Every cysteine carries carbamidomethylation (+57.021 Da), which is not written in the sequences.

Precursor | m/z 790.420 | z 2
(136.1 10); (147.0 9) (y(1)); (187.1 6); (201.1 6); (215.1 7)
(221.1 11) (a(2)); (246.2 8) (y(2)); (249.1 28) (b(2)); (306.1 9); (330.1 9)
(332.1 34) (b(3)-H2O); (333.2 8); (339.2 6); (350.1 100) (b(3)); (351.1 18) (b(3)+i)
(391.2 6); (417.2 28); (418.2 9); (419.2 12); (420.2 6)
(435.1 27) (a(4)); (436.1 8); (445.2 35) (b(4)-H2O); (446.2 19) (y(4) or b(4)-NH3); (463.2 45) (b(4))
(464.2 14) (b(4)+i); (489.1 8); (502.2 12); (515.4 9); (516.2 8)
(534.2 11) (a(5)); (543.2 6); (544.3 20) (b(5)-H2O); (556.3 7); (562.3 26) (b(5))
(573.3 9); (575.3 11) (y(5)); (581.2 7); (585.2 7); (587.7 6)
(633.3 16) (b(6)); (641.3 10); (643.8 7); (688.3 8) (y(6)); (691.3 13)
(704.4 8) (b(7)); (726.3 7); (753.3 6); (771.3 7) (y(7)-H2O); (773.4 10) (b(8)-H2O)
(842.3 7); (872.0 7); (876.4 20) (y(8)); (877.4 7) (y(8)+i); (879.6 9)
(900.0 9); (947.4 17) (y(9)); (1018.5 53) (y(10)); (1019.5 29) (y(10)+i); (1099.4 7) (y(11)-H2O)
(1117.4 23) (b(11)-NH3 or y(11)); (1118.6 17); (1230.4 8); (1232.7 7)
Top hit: [Gln->pyro-Glu]-QHTLVAASTLEAEVK - 0.99
Mods: cyclisation to pyroglutamate on the N-terminus; Molecular formula: C69H114N18O24; Monoisotopic mass: 1578.8253 Da; Matched intensity: 66%; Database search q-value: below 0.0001; Protein: Large ribosomal subunit protein uL18 (rplR, Q110C2); Measured neutral mass: 1578.825 Da; Order taken from the database: Q1-H2, S8-T9, E11-E13

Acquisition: Taxon: Trichodesmium erythraeum IMS101. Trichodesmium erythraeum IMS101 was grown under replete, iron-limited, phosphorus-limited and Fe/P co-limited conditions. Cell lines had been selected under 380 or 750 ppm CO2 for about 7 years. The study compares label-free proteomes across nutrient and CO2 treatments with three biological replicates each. Experimental condition: strain: IMS101. Enzymatic digestion was performed using trypsin. Mass spectrometer: Orbitrap Fusion. MS2 resolution: low (0.5 m/z tolerance).